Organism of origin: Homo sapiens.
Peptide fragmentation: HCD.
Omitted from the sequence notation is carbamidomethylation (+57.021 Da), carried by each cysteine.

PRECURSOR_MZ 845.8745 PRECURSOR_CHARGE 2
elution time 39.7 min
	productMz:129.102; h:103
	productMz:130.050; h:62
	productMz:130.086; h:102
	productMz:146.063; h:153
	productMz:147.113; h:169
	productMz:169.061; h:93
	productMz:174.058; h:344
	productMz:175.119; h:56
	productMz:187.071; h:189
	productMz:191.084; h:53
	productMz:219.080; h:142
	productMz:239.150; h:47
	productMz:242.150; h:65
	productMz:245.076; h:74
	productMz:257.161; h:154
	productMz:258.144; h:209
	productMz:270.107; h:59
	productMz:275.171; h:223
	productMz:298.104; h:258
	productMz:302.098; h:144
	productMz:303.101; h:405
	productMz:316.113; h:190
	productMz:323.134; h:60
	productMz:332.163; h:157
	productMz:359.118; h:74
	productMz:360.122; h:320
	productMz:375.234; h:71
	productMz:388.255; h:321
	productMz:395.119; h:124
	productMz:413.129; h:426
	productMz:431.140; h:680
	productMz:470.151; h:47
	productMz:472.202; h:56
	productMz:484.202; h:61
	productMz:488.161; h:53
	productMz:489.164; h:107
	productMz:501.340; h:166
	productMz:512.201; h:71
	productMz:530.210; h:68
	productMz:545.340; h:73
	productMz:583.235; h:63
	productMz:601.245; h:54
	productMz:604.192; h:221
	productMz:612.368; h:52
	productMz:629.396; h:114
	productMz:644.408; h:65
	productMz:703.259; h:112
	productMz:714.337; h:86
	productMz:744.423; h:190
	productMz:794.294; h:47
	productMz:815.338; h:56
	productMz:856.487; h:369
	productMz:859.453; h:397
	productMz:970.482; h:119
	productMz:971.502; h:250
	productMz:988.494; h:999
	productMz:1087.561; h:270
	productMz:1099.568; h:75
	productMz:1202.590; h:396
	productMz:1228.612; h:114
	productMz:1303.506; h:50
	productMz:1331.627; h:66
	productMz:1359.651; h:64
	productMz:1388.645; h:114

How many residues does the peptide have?
Number of residues: 14.

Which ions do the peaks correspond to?
147.113 y(1) +K
275.171 y(2) +Q
388.255 y(3) +L
501.340 y(4) +L
629.396 y(5) +Q
744.423 y(6) +D
859.453 y(7) +D
988.494 y(8) +E
1087.561 y(9) +V
1202.590 y(10) +D
1331.627 y(11) +E
1388.645 y(12) +G
174.058 b(1) +[Acetyl]-M
303.101 b(2) +E
360.122 b(3) +G
489.164 b(4) +E
604.192 b(5) +D
703.259 b(6) +V
1303.506 b(11)
129.102 y(1)-H2O
130.086 y(1)-NH3
257.161 y(2)-H2O
258.144 y(2)-NH3
612.368 y(5)-NH3
970.482 y(8)-H2O
146.063 a(1)
169.061 int. EG-H2O
187.071 int. EG
242.150 int. QL
245.076 int. ED
298.104 int. EGE-H2O
302.098 int. GED
316.113 int. EGE
359.118 int. DDQ
431.140 int. EGED
472.202 int. DDQL
488.161 int. EDDQ

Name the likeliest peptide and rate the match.
[Acetyl]-MEGEDVEDDQLLQK [99%]
Probably mixed in: SMLMEQDPDVAVTVR/2 at m/z 845.91, with y(1) 175.119, b(2) 219.080, b(3) 332.163, y(3) 375.234, y(5) 545.340, y(6) 644.408, y(8) 856.487, y(10) 1099.568, y(11) 1228.612, y(12) 1359.651